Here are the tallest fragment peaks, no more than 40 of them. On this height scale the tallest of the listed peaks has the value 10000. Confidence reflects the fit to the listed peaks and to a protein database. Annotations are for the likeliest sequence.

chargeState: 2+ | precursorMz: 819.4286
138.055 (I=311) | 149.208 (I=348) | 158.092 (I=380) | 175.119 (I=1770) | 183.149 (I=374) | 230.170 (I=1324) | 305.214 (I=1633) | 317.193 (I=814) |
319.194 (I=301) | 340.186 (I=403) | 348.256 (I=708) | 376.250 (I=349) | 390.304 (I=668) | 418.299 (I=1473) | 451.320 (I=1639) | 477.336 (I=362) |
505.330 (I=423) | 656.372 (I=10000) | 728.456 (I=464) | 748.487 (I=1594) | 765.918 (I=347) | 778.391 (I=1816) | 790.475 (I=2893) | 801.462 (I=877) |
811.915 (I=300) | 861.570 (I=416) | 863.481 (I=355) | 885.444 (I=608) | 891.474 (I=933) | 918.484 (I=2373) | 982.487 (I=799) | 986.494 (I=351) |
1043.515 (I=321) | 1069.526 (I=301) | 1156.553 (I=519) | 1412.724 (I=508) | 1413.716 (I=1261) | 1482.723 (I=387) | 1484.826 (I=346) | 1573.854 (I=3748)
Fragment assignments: y1 +R = 175.119 | y3 +AA = 317.193 | y6 +PLE = 656.372 | y8 +ND = 885.444 | y9 +T = 986.494 | b1 +(tmtpro)-L = 418.299 | b2 +S = 505.330 | b6 = 982.487 | y1-NH3 = 158.092 | y10-CH4SO = 1069.526 | y11-CH4SO = 1156.553 | b6-CH4SO = 918.484 | a1 = 390.304 | a2 = 477.336 | internal PLE = 340.186 | tag ion = 305.214
Top hit: (tmtpro)-LSM(ox)TNDPLEAAR (0.99)
Modifications: a TMTpro tag on the N-terminus and oxidation on M3 | Theoretical neutral mass: 1636.8415 Da | Backbone bonds with an ion: 7 of 11 | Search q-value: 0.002 | Protein: Ornithine transcarbamylase, mitochondrial (Otc, P11725) | Protein positions: 244-255 | Species: Mus musculus | Precursor neutral mass: 1636.843 Da | Order taken from the database: N5-D6, P7-E9

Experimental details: Organism of origin: Mus musculus. Conditions of this sample: strain: C57BL/6J; genotype: wild type; mixed in run: ages 6, 15, 24 and 30 months. Digestion enzyme: trypsin. MS instrument: Orbitrap Fusion Lumos.